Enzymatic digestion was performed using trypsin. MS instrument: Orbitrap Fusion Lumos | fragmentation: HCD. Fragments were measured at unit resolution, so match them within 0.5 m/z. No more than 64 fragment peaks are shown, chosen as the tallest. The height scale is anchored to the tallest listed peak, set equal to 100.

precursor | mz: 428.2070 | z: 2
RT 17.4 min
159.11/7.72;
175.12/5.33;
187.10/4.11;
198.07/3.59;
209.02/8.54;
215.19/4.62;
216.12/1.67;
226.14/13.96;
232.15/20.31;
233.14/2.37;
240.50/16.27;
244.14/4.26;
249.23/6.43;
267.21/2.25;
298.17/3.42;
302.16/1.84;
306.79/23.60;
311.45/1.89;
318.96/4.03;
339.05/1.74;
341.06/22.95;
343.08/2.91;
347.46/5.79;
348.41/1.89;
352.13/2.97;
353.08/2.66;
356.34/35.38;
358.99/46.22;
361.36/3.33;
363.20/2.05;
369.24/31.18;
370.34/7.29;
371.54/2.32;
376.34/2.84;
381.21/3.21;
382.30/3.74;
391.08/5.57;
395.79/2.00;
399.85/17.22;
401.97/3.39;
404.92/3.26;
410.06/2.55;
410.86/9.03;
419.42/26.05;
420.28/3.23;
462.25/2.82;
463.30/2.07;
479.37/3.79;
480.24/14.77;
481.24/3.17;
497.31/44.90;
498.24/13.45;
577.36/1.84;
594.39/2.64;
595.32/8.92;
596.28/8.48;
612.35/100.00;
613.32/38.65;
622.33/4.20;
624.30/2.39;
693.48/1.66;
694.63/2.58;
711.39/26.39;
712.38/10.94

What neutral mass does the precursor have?
By the relation M = (m/z − 1.00728) × 2, M is 854.399 Da.

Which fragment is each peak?
175.12 → y1
215.19 → y2-NH3
226.14 → b3-H2O
232.15 → y2
244.14 → b3
306.79 → y5^2+
356.34 → y6^2+
369.24 → y3
370.34 → y3 M+1
399.85 → y7^2+
419.42 → prec-H2O^2+
480.24 → y4-NH3
481.24 → y4-NH3 M+1
497.31 → y4
498.24 → y4 M+1
594.39 → y5-H2O
595.32 → y5-NH3
612.35 → y5
613.32 → y5 M+1
624.30 → b6
711.39 → y6
712.38 → y6 M+1

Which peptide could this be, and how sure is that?
GSVDQHGR
Posterior probability: 99%

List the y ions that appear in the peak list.
y1, y2, y3, y4, y5, y6 and y7.

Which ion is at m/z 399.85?
Ion: y7^2+. m/z: 399.85. Corresponds to the last 7 residues (SVDQHGR), charge 2+.